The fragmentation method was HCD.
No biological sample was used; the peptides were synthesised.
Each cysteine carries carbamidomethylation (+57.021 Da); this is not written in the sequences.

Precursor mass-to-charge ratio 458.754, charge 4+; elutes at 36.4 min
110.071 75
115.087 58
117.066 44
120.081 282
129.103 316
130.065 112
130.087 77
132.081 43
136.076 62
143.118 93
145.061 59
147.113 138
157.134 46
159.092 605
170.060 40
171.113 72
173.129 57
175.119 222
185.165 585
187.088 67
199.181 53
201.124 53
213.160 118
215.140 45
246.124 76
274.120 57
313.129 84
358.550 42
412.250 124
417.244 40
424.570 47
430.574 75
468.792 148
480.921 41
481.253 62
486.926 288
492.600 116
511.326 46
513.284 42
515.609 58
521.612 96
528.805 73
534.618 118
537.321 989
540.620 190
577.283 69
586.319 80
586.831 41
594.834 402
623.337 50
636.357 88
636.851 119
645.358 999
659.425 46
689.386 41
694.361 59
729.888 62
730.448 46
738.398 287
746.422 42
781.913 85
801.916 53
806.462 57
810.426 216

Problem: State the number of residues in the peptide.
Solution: Length: 15 residues.

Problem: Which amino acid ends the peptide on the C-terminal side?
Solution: R, arginine.

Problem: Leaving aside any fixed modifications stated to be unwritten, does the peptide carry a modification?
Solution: No, there is none to report.

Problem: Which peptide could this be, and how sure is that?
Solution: VIGSWTDHLHLRIER
Confidence: 99%

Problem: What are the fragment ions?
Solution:
* 645.358 = y10²⁺
* 537.321 = y8²⁺
* 159.092 = immonium W
* 185.165 = a2
* 594.834 = y9²⁺
* 738.398 = y11²⁺
* 175.119 = y1
* 810.426 = y13²⁺
* 540.620 = y13³⁺
* 468.792 = y7²⁺
* 412.250 = y6²⁺
* 636.851 = y10-NH3²⁺
* 213.160 = b2
* 492.600 = y11³⁺
* 521.612 = y12³⁺
* 143.118 = int IG-CO
* 636.357 = y10-H2O²⁺
* 781.913 = y12²⁺
* 586.319 = y9-NH3²⁺
* 246.124 = int SW-CO
* 110.071 = immonium H
* 430.574 = y10³⁺
* 528.805 = y8-NH3²⁺
* 171.113 = int IG
* 729.888 = y11-NH3²⁺
* 145.061 = int GS
* 806.462 = y6-NH3
* 274.120 = int SW
* 801.916 = y13-NH3²⁺
* 117.066 = int GS-CO
* 358.550 = y8³⁺
* 417.244 = y3

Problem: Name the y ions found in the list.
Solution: y1, y3, y6, y7, y8, y9, y10, y11, y12 and y13.